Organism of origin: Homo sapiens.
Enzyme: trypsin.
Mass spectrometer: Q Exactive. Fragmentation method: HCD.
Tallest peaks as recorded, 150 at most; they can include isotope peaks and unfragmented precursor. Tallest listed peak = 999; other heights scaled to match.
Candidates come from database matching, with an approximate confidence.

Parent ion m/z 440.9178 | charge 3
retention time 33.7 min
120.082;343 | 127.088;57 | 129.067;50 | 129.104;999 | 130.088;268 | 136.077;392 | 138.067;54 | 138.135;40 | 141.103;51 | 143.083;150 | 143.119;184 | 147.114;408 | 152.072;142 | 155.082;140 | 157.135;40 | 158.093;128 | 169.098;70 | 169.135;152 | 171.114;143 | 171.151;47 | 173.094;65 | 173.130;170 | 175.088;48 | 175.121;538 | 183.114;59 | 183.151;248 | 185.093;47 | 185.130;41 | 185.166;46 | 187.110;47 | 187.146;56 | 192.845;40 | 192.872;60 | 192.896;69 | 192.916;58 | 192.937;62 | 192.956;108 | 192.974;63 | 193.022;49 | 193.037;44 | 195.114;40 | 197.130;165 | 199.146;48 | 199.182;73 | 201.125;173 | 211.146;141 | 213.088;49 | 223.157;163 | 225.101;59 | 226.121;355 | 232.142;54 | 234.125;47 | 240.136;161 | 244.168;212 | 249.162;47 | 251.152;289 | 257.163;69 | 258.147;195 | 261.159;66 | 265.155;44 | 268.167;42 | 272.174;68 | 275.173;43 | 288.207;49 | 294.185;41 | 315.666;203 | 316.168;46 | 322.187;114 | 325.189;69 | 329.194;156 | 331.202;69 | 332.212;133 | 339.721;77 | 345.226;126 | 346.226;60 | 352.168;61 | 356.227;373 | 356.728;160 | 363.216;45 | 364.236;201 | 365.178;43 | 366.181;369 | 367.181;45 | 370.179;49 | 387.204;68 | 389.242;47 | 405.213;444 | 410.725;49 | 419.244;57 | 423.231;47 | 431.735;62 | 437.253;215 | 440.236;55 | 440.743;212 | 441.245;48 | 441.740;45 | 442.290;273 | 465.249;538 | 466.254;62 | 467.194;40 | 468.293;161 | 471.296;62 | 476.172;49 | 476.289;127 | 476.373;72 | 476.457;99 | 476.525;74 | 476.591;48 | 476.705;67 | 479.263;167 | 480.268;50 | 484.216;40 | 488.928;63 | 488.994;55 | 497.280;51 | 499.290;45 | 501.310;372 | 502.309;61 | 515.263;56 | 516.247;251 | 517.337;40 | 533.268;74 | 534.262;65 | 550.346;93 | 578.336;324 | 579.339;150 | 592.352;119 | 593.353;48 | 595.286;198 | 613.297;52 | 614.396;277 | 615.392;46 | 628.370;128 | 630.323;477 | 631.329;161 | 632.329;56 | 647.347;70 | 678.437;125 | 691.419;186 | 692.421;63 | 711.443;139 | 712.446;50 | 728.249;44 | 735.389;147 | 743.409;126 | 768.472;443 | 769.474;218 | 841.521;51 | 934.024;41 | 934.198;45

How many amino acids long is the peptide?
It has 12 residues.

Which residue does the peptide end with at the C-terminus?
K (lysine).

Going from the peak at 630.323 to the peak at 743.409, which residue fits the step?
They sit 113.086 apart, and that matches leucine or isoleucine (L/I) (residue mass 113.084).

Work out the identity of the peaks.
y1 = 147.114; y2 = 261.159; y4 = 405.213; y5 = 533.268; y6 = 630.323; y6 2+ = 315.666; y7 = 743.409; y9 2+ = 497.280; b4 = 465.249; b5 = 578.336; b6 = 691.419; y1-H2O = 129.104; y1-NH3 = 130.088; y4-H2O = 387.204; y5-H2O = 515.263; y5-NH3 = 516.247; y6-NH3 = 613.297; a2 = 187.110; a4 = 437.253; int. LHI = 364.236; int. DLH = 366.181; int. DLHI = 479.263; int. PQGSN = 484.216; y6 2+ isotope = 316.168; int. DLH isotope = 367.181; b4 isotope = 466.254; int. DLHI isotope = 480.268; b5 isotope = 579.339; y6 isotope = 631.329; y6 2nd isotope = 632.329; b6 isotope = 692.421

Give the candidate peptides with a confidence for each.
- VDLHILPQGSNK (confidence 99%)

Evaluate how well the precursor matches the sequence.
Since the calculated m/z is 440.9139, the error works out to +8.9 ppm.

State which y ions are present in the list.
y1, y2, y4, y5, y6, y7 and y9.